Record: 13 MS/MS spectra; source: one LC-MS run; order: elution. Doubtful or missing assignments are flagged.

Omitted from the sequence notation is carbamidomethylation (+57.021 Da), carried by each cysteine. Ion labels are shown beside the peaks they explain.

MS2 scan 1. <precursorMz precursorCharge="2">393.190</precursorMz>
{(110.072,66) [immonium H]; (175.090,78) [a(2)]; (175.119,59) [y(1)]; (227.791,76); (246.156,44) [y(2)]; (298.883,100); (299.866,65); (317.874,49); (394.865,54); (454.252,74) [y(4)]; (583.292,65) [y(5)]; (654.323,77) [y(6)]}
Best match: MAEAHAR, 95%
Species: Mus musculus | Observed mass: 784.365 Da

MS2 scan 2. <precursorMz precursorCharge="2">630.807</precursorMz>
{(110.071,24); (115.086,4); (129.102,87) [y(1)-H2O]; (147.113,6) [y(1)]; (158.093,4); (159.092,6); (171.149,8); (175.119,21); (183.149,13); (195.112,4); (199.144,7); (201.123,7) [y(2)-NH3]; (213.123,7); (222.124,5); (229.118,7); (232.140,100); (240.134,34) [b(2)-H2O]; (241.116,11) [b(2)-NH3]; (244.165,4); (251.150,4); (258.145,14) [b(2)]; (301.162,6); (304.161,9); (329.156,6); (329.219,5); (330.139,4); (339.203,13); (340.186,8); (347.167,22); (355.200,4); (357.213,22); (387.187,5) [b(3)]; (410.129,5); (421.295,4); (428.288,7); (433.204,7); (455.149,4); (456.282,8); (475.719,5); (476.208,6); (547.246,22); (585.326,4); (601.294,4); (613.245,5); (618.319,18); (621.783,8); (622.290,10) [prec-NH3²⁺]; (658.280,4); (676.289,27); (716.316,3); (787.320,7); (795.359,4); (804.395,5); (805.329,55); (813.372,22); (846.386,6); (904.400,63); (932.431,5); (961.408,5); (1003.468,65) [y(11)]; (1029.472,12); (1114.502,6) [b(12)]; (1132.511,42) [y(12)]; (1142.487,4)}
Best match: KEEGGTSDPAAAK, 50%
Observed mass: 1259.599 Da

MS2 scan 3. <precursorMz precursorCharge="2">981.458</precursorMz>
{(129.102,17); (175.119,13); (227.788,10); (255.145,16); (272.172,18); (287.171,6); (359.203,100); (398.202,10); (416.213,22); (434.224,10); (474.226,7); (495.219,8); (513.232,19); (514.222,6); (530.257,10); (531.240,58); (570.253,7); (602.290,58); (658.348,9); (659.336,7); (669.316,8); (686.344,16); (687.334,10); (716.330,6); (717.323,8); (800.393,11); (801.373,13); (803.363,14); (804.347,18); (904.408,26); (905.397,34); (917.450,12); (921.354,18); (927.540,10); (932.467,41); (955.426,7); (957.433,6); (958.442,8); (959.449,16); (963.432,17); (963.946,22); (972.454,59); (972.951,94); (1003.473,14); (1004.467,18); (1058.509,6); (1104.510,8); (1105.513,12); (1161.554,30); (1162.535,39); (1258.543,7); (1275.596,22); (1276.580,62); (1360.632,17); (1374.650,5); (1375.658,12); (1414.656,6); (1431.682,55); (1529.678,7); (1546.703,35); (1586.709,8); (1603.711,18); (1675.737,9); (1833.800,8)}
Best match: unknown
Observed mass: 1960.901 Da

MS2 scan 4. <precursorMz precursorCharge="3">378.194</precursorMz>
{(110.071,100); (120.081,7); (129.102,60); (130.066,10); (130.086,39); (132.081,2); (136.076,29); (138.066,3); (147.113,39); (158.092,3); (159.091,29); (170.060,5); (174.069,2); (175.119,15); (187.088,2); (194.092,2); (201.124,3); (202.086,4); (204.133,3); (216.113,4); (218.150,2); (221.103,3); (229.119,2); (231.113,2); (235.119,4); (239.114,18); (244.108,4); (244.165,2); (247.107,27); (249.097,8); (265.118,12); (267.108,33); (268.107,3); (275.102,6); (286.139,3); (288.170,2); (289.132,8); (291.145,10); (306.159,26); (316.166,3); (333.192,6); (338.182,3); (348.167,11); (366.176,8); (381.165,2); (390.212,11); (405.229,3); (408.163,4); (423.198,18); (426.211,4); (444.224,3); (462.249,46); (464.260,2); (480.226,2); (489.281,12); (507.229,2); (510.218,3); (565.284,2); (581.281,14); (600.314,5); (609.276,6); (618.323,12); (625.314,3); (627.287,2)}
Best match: unknown
Observed mass: 1131.560 Da

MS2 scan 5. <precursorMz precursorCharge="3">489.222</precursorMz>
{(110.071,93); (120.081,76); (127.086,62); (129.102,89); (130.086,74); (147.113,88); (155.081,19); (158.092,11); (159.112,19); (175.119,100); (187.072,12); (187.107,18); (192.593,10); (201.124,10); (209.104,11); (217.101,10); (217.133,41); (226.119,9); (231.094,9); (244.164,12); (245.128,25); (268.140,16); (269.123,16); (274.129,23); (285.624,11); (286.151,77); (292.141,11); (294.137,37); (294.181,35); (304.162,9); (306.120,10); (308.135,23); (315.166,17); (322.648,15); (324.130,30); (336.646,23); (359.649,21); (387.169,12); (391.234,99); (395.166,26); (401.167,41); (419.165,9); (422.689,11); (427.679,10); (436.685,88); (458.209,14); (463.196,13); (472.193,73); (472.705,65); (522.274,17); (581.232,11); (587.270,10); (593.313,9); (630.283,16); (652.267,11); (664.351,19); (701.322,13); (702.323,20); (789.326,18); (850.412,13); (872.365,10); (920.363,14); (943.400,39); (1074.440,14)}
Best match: unidentified
Observed mass: 1464.644 Da
Seems to contain ions of: GPHADHGEAAMPFK, charge 3, m/z 488.89; its peaks: y(1) 147.113, b(2) 155.081, b(3) 292.141, y(2) 294.181, y(3) 391.234, y(4) 522.274, y(5) 593.313, y(6) 664.351, y(8) 850.412, b(9) 872.365, b(10) 943.400, b(11) 1074.440

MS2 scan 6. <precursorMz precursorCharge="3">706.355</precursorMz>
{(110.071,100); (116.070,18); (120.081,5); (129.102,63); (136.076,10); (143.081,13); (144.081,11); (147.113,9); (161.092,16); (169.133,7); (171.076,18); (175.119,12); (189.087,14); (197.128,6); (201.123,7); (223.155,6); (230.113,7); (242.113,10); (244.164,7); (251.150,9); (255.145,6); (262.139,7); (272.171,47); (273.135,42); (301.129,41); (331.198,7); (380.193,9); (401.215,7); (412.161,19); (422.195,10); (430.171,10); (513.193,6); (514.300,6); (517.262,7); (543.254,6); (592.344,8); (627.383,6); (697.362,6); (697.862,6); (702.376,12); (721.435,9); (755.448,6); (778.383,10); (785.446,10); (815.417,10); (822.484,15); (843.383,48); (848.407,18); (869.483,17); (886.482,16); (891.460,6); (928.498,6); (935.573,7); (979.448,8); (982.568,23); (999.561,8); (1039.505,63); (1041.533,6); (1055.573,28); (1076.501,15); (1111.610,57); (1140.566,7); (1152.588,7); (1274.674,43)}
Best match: no reliable match
Observed mass: 2116.043 Da

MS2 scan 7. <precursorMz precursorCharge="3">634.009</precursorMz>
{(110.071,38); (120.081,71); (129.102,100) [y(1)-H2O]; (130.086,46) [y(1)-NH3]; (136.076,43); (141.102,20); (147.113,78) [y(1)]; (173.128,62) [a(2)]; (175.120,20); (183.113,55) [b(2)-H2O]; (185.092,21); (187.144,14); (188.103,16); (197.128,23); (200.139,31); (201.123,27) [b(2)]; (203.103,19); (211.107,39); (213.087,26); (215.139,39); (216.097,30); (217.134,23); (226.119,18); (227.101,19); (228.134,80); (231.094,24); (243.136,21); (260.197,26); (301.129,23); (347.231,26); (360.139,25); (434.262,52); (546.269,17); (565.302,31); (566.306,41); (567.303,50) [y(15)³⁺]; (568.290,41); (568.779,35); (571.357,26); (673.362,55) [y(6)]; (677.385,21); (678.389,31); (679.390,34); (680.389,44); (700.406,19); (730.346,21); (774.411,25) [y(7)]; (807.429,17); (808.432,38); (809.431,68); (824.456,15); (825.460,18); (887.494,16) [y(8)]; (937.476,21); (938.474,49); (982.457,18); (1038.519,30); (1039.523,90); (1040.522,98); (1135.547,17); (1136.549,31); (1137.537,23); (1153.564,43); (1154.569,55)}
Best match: SLNNQIETLLTPEGSRK, 90%
Species: Mus musculus | Observed mass: 1899.005 Da

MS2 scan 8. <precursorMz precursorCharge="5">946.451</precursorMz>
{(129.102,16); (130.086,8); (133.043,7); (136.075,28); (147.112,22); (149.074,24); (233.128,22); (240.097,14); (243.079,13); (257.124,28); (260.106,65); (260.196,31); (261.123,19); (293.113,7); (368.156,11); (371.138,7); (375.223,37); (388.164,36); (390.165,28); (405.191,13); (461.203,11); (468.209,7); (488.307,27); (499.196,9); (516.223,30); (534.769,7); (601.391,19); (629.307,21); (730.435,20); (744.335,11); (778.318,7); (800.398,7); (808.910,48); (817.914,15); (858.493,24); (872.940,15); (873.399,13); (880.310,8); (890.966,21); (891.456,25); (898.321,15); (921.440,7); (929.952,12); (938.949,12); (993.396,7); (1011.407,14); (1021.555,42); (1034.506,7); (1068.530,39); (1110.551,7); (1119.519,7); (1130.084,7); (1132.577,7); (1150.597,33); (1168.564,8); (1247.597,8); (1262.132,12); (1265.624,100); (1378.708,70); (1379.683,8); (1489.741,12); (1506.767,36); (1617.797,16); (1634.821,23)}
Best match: no confident match
Observed mass: 4727.219 Da

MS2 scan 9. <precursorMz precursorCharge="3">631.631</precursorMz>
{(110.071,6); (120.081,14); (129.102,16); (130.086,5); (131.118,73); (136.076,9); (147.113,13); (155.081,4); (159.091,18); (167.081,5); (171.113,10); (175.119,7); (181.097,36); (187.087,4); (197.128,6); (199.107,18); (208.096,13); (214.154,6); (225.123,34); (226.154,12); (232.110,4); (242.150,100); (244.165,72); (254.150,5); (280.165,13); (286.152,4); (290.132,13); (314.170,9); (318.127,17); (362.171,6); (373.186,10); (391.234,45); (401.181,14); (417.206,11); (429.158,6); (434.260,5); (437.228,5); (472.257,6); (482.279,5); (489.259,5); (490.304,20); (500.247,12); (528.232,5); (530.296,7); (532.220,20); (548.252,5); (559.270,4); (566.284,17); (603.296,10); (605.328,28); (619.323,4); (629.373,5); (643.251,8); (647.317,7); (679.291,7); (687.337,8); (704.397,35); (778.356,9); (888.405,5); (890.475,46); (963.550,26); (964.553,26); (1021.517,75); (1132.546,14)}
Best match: unknown
Observed mass: 1891.871 Da

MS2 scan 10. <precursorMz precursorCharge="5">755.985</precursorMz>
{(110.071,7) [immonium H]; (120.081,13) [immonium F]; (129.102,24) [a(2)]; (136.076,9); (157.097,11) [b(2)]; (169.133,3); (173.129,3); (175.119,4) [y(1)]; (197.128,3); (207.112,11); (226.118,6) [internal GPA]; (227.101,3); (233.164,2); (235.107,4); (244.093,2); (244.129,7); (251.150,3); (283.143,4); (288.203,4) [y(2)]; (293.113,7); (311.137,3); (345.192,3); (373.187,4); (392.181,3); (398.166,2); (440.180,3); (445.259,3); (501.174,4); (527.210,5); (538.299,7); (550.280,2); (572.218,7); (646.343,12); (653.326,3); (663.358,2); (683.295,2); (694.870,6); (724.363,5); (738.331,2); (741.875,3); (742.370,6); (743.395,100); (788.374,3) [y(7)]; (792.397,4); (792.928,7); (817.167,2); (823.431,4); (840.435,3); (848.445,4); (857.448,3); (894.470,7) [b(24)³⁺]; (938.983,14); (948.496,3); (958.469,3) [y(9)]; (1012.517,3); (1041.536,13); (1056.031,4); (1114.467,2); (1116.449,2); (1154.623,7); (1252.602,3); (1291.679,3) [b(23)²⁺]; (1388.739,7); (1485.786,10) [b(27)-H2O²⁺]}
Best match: GVENIPVDIHCGEPLQIDHLVFVVHGIGPACDLR, 50%
Observed mass: 3774.889 Da
Apparently also in the isolation window: GVSFYEVPPHLFAVADTVYR, charge 3, m/z 756.39; its peaks: b(3) 244.129, y(4) 538.299, y(5) 653.326, y(6) 724.363, y(7) 823.431, y(9) 1041.536, y(10) 1154.623, y(12) 1388.739

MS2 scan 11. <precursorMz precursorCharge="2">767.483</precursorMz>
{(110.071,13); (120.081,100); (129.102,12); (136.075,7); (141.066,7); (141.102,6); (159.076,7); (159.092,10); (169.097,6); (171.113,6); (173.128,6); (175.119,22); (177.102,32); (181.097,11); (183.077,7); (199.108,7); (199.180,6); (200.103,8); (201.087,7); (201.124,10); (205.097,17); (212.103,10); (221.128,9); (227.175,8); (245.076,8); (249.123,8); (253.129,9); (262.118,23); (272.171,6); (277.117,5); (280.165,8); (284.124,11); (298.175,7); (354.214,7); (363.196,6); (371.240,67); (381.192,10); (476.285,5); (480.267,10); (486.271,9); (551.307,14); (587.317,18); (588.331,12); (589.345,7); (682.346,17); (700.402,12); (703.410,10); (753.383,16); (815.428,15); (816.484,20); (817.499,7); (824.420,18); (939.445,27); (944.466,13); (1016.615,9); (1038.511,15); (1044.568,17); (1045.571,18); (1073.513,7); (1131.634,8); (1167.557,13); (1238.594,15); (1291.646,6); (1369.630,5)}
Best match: no reliable match
Observed mass: 1532.951 Da

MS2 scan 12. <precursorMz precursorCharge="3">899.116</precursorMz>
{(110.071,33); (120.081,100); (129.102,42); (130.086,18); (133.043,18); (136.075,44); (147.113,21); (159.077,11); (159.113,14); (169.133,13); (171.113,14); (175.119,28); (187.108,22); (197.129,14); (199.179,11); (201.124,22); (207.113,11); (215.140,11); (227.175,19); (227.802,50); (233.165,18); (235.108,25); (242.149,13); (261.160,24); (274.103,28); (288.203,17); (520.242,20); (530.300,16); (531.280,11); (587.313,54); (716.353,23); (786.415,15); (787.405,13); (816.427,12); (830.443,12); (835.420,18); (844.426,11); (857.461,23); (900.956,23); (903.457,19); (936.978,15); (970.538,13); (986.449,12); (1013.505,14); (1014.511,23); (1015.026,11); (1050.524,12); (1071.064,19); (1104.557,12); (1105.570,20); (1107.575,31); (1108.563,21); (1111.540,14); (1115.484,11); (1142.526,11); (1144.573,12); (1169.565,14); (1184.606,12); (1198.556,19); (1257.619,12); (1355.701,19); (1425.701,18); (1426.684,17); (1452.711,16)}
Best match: no peptide assigned
Observed mass: 2694.326 Da

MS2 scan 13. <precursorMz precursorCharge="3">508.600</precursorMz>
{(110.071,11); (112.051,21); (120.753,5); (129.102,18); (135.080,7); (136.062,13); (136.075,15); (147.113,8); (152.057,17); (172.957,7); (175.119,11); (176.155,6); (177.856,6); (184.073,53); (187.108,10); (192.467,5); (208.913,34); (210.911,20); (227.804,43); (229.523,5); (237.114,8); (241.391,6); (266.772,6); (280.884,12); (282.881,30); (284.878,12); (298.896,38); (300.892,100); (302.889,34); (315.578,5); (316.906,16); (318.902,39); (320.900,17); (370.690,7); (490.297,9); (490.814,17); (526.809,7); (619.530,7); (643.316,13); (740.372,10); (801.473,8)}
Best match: no peptide assigned
Observed mass: 1522.778 Da

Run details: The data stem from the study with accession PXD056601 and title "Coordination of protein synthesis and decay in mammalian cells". This one is from Mus musculus. The study asks how changes in global protein synthesis rates alter protein degradation and dilution rates in mammalian cells. It combines live-cell imaging and modelling with label-free proteomics of mouse fibroblasts (NIH/3T3) and mouse embryonic stem cells (CGR8) treated with cycloheximide or DMSO vehicle. Peptides were produced with trypsin as the protease. Precursors were fragmented using HCD; instrument: Orbitrap Exploris 480.